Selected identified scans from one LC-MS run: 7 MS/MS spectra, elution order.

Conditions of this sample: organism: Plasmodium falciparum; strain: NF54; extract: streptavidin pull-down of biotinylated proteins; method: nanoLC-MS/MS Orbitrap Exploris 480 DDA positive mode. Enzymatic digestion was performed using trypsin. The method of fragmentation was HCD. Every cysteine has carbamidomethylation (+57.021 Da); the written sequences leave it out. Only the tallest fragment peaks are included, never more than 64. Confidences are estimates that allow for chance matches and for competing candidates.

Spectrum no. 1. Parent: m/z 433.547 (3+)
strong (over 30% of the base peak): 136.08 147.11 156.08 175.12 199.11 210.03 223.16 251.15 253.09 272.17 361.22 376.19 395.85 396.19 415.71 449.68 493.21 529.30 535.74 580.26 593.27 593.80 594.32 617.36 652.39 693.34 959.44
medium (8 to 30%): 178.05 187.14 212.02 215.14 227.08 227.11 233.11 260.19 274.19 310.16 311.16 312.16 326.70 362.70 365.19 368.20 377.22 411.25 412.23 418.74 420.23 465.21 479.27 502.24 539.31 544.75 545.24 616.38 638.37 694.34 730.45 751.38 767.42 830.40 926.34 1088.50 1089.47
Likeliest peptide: IPEEHICCIK, 99%
Mods: only the fixed ones; Explained intensity: 27%; Backbone bonds with an ion: 9 of 9
Marked peaks: y1 = 147.11; y2 = 260.19; y9^3 = 395.85; y6^2 = 415.71; y3 = 420.23; internal PEEH = 493.21; y8-18^2 = 535.74; y8^2 = 544.75; y4 = 580.26; y9^2 = 593.27; y5 = 693.34; y6 = 830.40; y7 = 959.44; y8 = 1088.50

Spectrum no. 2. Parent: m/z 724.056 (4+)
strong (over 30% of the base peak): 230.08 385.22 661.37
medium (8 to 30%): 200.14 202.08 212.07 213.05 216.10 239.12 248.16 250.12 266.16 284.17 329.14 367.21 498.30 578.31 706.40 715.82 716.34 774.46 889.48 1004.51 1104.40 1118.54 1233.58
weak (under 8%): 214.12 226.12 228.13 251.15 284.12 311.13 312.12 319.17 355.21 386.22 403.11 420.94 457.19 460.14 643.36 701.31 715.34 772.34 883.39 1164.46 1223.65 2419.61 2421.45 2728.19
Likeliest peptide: DNVNIDKDDDGDDDNDNDDIYIHTK, 90%
Mods: none; Explained intensity: 65%; Backbone bonds with an ion: 11 of 24
Marked peaks: internal NI-28 = 200.14; a2 = 202.08; b2-18 = 212.07; b2-17 = 213.05; internal NV = 214.12; internal NI = 228.13; b2 = 230.08; internal HT = 239.12; y2 = 248.16; internal IH = 251.15; b3-18 = 311.13; b3-17 = 312.12; b3 = 329.14; y3-18 = 367.21; y3 = 385.22; internal DDDG = 403.11; y4 = 498.30; y5-18 = 643.36; y5 = 661.37; y6 = 774.46; y7 = 889.48; y8 = 1004.51; y9 = 1118.54; y10 = 1233.58

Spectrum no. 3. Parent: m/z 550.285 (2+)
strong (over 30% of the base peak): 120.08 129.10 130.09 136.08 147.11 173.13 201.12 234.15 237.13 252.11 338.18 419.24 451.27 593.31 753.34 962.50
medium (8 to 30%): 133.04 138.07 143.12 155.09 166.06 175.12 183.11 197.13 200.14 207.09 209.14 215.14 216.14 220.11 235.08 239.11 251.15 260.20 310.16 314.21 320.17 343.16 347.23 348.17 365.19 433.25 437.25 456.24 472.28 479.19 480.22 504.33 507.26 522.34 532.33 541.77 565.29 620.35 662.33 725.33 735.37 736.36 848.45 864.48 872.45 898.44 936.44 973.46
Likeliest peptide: HNIDLCISK, 99%
Mods: only the fixed ones; Explained intensity: 48%; Backbone bonds with an ion: 8 of 8
Marked peaks: y1-18 = 129.10; y1-17 = 130.09; C(cam) immonium = 133.04; y1 = 147.11; y2-18 = 216.14; y2 = 234.15; b2-17 = 235.08; b2 = 252.11; internal NID = 343.16; y3 = 347.23; b3-17 = 348.17; b3 = 365.19; internal NIDL = 456.24; b4 = 480.22; y4 = 507.26; p-17^2 = 541.77; b5 = 593.31; y5 = 620.35; y6 = 735.37; b6 = 753.34; y7 = 848.45; b8-17 = 936.44; y8 = 962.50

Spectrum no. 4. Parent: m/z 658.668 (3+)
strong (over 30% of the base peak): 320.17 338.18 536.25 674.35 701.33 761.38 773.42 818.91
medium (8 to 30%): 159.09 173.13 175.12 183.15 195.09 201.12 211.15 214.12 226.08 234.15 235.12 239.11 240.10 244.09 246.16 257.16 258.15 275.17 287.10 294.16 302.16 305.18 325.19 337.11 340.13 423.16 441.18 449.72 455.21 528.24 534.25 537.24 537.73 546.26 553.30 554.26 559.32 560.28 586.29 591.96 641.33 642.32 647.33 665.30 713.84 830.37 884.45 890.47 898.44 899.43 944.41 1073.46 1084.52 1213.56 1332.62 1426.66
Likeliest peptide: VTHPINVEWHNINDASK, 99%
Mods: none; Explained intensity: 34%; Backbone bonds with an ion: 11 of 16
Marked peaks: W immonium = 159.09; a2 = 173.13; b2 = 201.12; y2 = 234.15; y3 = 305.18; b3-18 = 320.17; internal PIN = 325.19; b3 = 338.18; y8^2 = 449.72; y5 = 534.25; internal PINVE = 553.30; y15^3 = 591.96; y6 = 647.33; y12^2 = 713.84; y7 = 761.38; y14^2 = 818.91; b8 = 890.47; y8 = 898.44; y9 = 1084.52; y10 = 1213.56; y12 = 1426.66
Apparently also in the isolation window: DSHTIFENEQVNGNIQK (3+, m/z 658.32): y2 = 275.17; b3 = 340.13; b4 = 441.18; b5 = 554.26; y5 = 559.32; b6 = 701.33; b7 = 830.37; b8 = 944.41; b9 = 1073.46

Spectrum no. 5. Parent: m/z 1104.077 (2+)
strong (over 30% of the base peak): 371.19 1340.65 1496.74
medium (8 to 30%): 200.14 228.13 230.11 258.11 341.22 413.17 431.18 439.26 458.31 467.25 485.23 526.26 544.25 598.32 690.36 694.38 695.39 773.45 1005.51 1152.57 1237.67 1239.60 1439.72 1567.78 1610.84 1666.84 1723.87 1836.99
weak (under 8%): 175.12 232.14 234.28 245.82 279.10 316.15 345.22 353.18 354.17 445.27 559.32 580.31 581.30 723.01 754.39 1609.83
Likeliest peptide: QELINLPYSNFDSLDLIGR, 99%
Mods: none; Explained intensity: 57%; Backbone bonds with an ion: 10 of 18
Marked peaks: y1 = 175.12; internal IN-28 = 200.14; internal IN = 228.13; a2 = 230.11; y2 = 232.14; b2 = 258.11; internal LIN = 341.22; y3 = 345.22; b3-18 = 353.18; b3-17 = 354.17; b3 = 371.19; internal DSLD = 431.18; y4 = 458.31; b4-17 = 467.25; b5-18 = 580.31; b5-17 = 581.30; b5 = 598.32; b6-17 = 694.38; y7 = 773.45; y13 = 1496.74; y14 = 1609.83; y14 isotope = 1610.84; y15 = 1723.87

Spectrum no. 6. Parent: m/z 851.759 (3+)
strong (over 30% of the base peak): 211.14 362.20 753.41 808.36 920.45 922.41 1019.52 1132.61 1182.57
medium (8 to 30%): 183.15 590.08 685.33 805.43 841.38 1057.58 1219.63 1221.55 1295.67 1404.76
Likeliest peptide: WSYEEINIADLSLVDCIAVSQK, 90%
Mods: only the fixed ones; Explained intensity: 50%; Backbone bonds with an ion: 9 of 21
Marked peaks: y3 = 362.20; y7 = 805.43; b6 = 808.36; y8 = 920.45; b7 = 922.41; y9 = 1019.52; y10 = 1132.61; y11 = 1219.63; b10 = 1221.55

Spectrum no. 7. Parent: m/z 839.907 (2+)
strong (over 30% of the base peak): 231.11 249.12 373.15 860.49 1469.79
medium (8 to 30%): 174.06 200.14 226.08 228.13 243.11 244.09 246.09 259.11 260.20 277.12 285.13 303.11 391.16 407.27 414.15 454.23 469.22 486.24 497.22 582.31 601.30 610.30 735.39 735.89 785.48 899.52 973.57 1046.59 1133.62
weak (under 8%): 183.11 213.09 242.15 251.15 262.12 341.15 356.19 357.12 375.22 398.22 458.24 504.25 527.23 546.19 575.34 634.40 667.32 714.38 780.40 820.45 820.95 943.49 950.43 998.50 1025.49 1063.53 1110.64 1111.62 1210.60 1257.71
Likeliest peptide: [+42.0106]-MENESFNPLSLLDK, 90%
Mods: acetylation on the N-terminus; Explained intensity: 9%; Backbone bonds with an ion: 7 of 13
Marked peaks: b1 = 174.06; y3 = 375.22; b4 = 546.19; y5 = 575.34; y7 = 785.48; y8 = 899.52; y9 = 1046.59; y10 = 1133.62